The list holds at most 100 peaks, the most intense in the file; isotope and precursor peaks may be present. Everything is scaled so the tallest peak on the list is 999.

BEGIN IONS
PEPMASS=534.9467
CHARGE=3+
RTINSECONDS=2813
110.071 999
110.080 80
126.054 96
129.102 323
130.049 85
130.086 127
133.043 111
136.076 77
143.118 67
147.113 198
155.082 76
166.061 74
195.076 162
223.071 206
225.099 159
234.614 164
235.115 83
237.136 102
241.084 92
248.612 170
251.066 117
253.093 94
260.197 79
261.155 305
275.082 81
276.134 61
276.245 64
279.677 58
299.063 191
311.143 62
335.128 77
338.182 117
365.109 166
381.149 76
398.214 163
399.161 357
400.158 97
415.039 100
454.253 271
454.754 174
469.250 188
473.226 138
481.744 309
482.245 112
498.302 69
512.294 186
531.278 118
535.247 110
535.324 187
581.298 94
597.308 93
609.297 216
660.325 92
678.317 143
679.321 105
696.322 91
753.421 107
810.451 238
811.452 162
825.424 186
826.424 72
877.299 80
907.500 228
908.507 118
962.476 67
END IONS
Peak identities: y(1)+ +K (147.113) | y(4)+ +HLT (498.302) | y(7)+ +GPT (753.421) | y(8)+ +G (810.451) | y(9)+ +P (907.500) | y(9)++ (454.253) | b(2)+ +HS (225.099) | b(4)+ +SS (399.161) | b(5)++ +P (248.612) | b(6)+ +L (609.297) | b(7)+ +S (696.322) | y(1)-H2O+ (129.102) | y(1)-NH3+ (130.086) | b(4)-H2O+ (381.149) | b(7)-H2O+ (678.317) | internal-PG (155.082) | imm. H (110.071) | y(9)++ isotope (454.754) | b(7)-H2O+ isotope (679.321) | y(8)+ isotope (811.452) | y(9)+ isotope (908.507)
Plausible peptides: {"HSSSPLSPGGPTHLTK": 0.99}
Modified residues: none
Chemical formula: C69H111N21O23
Monoisotopic mass: 1601.8162 Da
Precursor mass error: +1.3 ppm
Cleavages seen: 9 of 15
Precursor neutral mass: 1601.818 Da
Residues the ladder does not order: H1-S2, G10-T12, H13-T15

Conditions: Protein cleavage by trypsin. Fragmentation used: HCD.